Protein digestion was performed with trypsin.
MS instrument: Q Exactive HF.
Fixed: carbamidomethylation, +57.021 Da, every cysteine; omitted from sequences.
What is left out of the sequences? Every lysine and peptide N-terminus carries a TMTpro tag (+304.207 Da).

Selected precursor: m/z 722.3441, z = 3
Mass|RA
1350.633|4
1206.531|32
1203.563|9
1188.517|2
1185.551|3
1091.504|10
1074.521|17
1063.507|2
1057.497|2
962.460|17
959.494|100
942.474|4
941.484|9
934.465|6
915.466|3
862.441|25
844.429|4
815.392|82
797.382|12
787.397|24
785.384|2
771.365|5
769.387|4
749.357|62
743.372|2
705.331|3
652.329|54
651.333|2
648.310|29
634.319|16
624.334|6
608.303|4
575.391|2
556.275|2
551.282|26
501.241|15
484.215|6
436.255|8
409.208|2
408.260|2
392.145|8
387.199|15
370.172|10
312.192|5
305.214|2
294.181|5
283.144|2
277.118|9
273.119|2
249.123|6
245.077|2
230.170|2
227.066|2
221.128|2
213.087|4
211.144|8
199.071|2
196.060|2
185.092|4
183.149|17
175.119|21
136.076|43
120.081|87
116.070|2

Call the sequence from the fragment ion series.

From precursor m/z 722.3441 and charge 3+, the neutral mass comes to 2164.010 Da.

The y-ion series, read from the C-terminus, with a start of 19.018 (water plus a proton):
y1 175.119: +156.101 = R
y3 387.199: +212.080 = maybe D + P; order not shown
y4 501.241: +114.042 = N
y5 648.310: +147.069 = F
y6 749.357: +101.047 = T
y7 862.441: +113.084 = L/I
y8 959.494: +97.053 = P
y9 1074.521: +115.027 = D
y10 1203.563: +129.042 = E
y11 1350.633: +147.070 = F
Delta (MH+ - last y): 814.38 = an unresolved gap

b ladder, starting at 1.007 for a proton, read from the N-terminus:
b1 436.255: +435.248 = M with the terminal +304.21
b2 551.282: +115.027 = D
b3 652.329: +101.047 = T
b4 815.392: +163.063 = Y
b5 962.460: +147.068 = F
b6 1091.504: +129.044 = E
b7 1206.531: +115.027 = D

The steps fix MDTYFEDPLTFN[212.080]R, where a mass stands for residues that they leave open. I and L are not distinguished.

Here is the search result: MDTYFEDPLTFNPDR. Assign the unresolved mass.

212.080: PD, 212.080 by calculation
Its calculated mass is 2164.011 Da, and the precursor gives 2164.010.

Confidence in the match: almost certain
Identified fragments:
120.081 imm F
136.076 imm Y
175.119 y1+
183.149 internal-PL-CO
185.092 internal-DP-CO
211.144 internal-PL
213.087 internal-DP
221.128 internal-TF-CO
227.066 internal-ED-H2O
245.077 internal-ED
249.123 internal-TF
273.119 y2-NH3+
277.118 internal-FE
294.181 internal-PLT-H2O
305.214 intact tag
312.192 internal-PLT
370.172 y3-NH3+
387.199 y3+
392.145 internal-FED
408.260 a1+
436.255 b1+
484.215 y4-NH3+
501.241 y4+
551.282 b2+
624.334 a3+
634.319 b3-H2O+
648.310 y5+
652.329 b3+
749.357 y6+
787.397 a4+
797.382 b4-H2O+
815.392 b4+
844.429 y7-H2O+
862.441 y7+
934.465 a5+
941.484 y8-H2O+
942.474 y8-NH3+
959.494 y8+
962.460 b5+
1057.497 y9-NH3+
1063.507 a6+
1074.521 y9+
1091.504 b6+
1185.551 y10-H2O+
1188.517 b7-H2O+
1203.563 y10+
1206.531 b7+
1350.633 y11+